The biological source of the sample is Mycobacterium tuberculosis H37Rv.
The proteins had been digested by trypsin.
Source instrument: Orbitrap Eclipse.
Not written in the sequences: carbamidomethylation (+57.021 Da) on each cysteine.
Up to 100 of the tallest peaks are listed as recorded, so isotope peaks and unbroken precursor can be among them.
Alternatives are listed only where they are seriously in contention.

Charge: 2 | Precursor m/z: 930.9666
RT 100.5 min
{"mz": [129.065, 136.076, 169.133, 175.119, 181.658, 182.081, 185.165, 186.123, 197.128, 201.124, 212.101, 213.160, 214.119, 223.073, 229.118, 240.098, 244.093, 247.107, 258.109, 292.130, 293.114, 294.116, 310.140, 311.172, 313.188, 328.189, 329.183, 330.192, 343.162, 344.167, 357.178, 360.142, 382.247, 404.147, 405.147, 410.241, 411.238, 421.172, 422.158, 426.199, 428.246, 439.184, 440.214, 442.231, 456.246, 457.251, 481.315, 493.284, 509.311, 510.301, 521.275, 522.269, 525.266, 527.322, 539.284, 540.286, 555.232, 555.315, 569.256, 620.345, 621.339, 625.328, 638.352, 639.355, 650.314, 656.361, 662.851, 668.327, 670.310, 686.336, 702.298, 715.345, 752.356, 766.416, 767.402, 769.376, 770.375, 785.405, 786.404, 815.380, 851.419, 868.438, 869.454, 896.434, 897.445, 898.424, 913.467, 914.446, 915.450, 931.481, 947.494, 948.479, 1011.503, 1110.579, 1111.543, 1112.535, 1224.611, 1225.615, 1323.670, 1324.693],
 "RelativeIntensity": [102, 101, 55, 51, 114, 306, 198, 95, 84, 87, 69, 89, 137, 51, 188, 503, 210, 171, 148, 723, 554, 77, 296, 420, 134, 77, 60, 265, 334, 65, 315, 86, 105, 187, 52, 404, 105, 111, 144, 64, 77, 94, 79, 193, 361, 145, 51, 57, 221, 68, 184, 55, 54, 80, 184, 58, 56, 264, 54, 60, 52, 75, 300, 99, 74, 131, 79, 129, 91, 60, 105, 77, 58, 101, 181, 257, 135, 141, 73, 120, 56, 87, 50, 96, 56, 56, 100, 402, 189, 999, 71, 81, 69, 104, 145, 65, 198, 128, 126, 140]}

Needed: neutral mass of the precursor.
Multiplying (m/z − 1.00728) by 2 gives a neutral mass of 1859.919 Da.

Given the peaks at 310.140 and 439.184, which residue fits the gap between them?
A difference of 129.044 is observed; it matches glutamate (E), residue mass 129.043.

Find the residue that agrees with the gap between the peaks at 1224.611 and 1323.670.
The peaks are 99.059 apart, matching valine (V) with residue mass 99.068.

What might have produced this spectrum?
{"IVDGAVTEEPVNVVEQY": 0.99}

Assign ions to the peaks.
136.076 → immonium Y
182.081 → y1
185.165 → a2
213.160 → b2
244.093 → internal DGA
292.130 → y2-H2O
293.114 → y2-NH3
294.116 → y2-NH3 13C
310.140 → y2
311.172 → internal PVN
313.188 → internal VNV
328.189 → b3
329.183 → internal GAVT
343.162 → internal VDGA
344.167 → internal VDGA 13C
357.178 → internal VEQ
360.142 → internal TEE
410.241 → internal PVNV
421.172 → y3-H2O
422.158 → y3-NH3
439.184 → y3
440.214 → internal EPVN
442.231 → internal NVVE
456.246 → b5
457.251 → b5 13C
509.311 → internal PVNVV
527.322 → a6
555.315 → b6
638.352 → b7-H2O
639.355 → b7-H2O 13C
656.361 → b7
767.402 → b8-H2O
785.405 → b8
786.404 → b8 13C
896.434 → b9-H2O
897.445 → b9-H2O 13C
914.446 → b9
915.450 → b9 13C
947.494 → y8
1011.503 → b10
1110.579 → b11
1224.611 → b12
1225.615 → b12 13C
1323.670 → b13